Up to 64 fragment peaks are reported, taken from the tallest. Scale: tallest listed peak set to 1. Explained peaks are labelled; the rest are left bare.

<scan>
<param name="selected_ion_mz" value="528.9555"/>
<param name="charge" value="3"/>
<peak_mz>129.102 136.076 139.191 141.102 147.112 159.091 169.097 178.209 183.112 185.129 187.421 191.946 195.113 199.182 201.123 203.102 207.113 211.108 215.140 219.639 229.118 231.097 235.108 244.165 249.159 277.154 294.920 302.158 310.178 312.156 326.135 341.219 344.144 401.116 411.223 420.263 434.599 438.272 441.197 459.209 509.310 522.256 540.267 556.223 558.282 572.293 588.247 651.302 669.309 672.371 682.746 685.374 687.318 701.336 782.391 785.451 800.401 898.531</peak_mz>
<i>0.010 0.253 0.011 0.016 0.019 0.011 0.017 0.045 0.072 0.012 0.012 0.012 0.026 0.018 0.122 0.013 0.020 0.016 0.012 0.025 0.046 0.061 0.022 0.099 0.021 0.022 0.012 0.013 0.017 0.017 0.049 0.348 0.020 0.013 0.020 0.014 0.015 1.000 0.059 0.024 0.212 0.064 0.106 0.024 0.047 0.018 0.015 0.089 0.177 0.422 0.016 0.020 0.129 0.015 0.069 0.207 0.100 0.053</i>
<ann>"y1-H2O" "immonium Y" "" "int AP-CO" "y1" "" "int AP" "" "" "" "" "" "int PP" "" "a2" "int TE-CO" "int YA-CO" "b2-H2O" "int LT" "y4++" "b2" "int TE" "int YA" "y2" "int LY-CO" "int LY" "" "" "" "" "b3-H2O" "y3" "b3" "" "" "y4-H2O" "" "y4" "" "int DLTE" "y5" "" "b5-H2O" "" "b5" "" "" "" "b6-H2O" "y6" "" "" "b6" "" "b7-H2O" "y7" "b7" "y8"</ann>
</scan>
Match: EVDLTEILYAPPPK [0.99]
Modified residues: none
Formula: C74H117N15O23
Monoisotopic mass: 1583.8447 Da
Mass error: -0.0 ppm
Cleavages seen: 11 of 13
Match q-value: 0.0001
Protein: Transcription initiation factor TFIID subunit 6 (LOC113492730, A0A7E5VCY3)
Residues: 109-122
Precursor neutral mass: 1583.845 Da
Stretches of unproven order: E1-V2, L4-T5

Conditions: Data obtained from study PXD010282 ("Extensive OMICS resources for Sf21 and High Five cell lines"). Organisms in this study: Spodoptera frugiperda and Trichoplusia ni. Peptides were produced with trypsin as the protease. The peak lists were processed by MaxQuant, which moves fragments of known charge to their 1+ m/z.